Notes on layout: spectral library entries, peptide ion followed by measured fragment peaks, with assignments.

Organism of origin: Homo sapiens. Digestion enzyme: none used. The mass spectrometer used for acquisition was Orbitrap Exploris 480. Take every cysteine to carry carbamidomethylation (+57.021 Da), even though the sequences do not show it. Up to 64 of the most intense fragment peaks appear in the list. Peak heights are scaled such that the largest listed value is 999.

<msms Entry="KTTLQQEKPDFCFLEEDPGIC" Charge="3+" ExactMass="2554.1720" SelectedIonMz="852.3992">
<mz>102.055 110.071 116.017 120.081 129.102 133.043 136.076 155.082 162.022 173.093 179.049 181.045 204.087 213.087 240.171 268.166 270.109 292.133 349.155 444.283 446.208 505.189 561.236 572.343 700.401 738.862 780.344 798.395 812.400 829.444 846.387 847.415 855.443 860.418 868.938 908.436 909.410 933.460 957.540 989.484 997.990 1002.505 1010.466 1032.493 1037.503 1038.463 1046.496 1047.976 1055.502 1056.969 1068.499 1089.526 1111.559 1123.532 1124.016 1132.540 1153.458 1166.547 1169.613 1175.084 1176.555 1180.078 1180.577 1189.076</mz>
<y>48 17 35 43 100 160 21 75 127 18 999 18 18 24 49 50 22 103 21 25 334 27 35 28 20 16 20 16 64 66 29 18 24 16 67 17 16 81 61 19 79 18 20 18 21 20 57 26 497 91 20 22 16 39 54 376 42 24 29 59 21 26 47 230</y>
<ann>"imm E" "" "" "imm F" "" "imm C(cam)" "" "int PG" "" "" "y1" "" "" "int PD" "" "int PGI" "int DPG" "y2" "y3" "b4" "y4" "" "y5" "b5" "b6" "b12++" "int PDFCFL" "" "b13++" "b7" "prec-H2O+++" "" "" "b14-NH3++" "b14++" "" "" "b15++" "b8" "" "b16++" "" "" "" "" "" "b17-H2O++" "" "b17++" "" "" "" "" "b19-H2O++" "b19-NH3++" "b19++" "" "" "b10" "" "" "b20-H2O++" "b20-H2O++ isotope" "b20++"</ann>
</msms>
Estimated confidence: confident

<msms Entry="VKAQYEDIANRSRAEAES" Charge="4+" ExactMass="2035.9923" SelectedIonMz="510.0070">
<mz>102.055 106.050 110.072 116.071 120.081 129.066 129.102 130.050 133.043 136.076 146.081 178.053 200.103 210.026 217.082 228.172 266.082 273.158 281.671 288.063 341.093 356.193 364.130 427.270 456.152 458.138 488.181 505.757 519.258 536.763 545.767 549.786 583.812 584.167 589.224 590.330 593.305 601.644 602.307 603.302 607.301 611.634 634.973 635.319 640.648 644.658 646.649 650.812 659.822 662.817 715.340 724.343 727.249 749.253 753.361 755.248 788.373 805.878 817.388 834.400 838.910 852.904 905.924 915.280</mz>
<y>307 611 55 52 52 58 886 92 199 388 112 160 99 98 96 123 114 103 98 127 79 73 56 77 86 51 92 61 55 67 340 85 107 51 87 100 93 72 451 75 104 128 59 80 114 270 272 136 999 55 216 372 127 95 98 298 86 136 60 125 86 277 51 142</y>
<ann>"imm E" "y1" "" "" "" "" "" "" "" "imm Y" "" "" "int AQ" "" "y2-H2O" "b2" "" "" "" "" "" "" "" "b4" "" "" "" "" "" "y10-H2O++" "y10++" "" "" "" "" "b5" "y11-H2O++" "b16+++" "y11++" "" "" "" "" "" "" "b17+++" "y17+++" "y12-H2O++" "y12++" "" "y13-H2O++" "y13++" "" "" "" "" "" "y14++" "" "b7" "" "" "" ""</ann>
</msms>
Estimated confidence: confident